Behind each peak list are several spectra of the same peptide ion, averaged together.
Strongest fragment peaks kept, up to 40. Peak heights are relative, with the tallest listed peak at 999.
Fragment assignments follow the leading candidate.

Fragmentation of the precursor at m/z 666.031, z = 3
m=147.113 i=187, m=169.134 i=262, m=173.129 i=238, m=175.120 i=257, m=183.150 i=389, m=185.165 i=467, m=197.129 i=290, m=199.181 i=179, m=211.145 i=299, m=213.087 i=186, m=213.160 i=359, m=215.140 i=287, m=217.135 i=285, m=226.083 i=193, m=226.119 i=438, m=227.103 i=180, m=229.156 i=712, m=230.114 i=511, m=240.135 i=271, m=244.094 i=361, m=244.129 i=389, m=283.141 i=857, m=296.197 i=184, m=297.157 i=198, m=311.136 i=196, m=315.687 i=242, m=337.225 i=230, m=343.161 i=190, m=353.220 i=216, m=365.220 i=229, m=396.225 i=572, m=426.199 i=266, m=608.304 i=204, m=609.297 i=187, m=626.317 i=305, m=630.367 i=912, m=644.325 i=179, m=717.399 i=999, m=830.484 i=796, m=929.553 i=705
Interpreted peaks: 147.113 [y1 +K], 630.367 [y6], 315.687 [y6^2], 717.399 [y7 +S], 830.484 [y8 +L], 929.553 [y9 +V], 226.083 [b2 +E(pyro)N], 426.199 [b4 +VT], 626.317 [b6 +SI], 608.304 [b6-H2O], 297.157 [a3], 240.135 [int(PAA)], 343.161 [int(IGN(deam)G)], 353.220 [int(PAAL)]
Suggested sequence: E(pyro)NVTSIIGN(deam)GVVLSPAALMK
Confidence in the match: 0.90
Elemental formula: C88H150N22O28S
Monoisotopic mass: 1995.0711 Da
From protein: Adenylosuccinate synthetase (purA, P0A7D4)
Taxon: Escherichia coli
Order not shown by the fragments: E1-N2, V3-T4, S5-I6, I7-V11, P15-M19

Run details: Sample: Escherichia coli. Fragmentation was done with HCD.